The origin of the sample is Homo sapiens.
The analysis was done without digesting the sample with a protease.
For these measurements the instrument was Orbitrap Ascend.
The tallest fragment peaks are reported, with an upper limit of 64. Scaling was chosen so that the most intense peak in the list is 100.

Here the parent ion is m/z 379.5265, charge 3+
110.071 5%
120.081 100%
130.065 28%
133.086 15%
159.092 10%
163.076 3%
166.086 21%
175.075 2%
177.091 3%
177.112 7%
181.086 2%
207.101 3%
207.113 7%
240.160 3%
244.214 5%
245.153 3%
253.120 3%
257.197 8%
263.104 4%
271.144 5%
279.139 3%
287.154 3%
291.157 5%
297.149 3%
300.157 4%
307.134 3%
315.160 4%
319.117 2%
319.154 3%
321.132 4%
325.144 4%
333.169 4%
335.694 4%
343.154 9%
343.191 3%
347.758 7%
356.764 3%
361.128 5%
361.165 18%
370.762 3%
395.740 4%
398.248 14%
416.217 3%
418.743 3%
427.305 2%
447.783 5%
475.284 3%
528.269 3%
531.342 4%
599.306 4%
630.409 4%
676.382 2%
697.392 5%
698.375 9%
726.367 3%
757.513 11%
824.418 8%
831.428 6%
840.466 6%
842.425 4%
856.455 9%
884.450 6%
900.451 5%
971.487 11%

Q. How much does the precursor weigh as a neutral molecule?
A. 1135.558 Da, found by subtracting 1.00728 from the m/z and multiplying the difference by 3.

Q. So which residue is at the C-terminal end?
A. Phenylalanine (F).

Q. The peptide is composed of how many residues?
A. The peptide has 9 residues.

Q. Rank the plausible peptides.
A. ASFHRVWSF (confidence 99%)

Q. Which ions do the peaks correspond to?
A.
120.081  F immonium
166.086  y1
971.487  b8
159.092  W immonium
856.455  a7
698.375  b6
884.450  b7
831.428  y6
110.071  H immonium
599.306  b5
300.157  b5²⁺
416.217  y6²⁺
253.120  y2
528.269  SFHR internal

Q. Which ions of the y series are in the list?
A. y1, y2 and y6.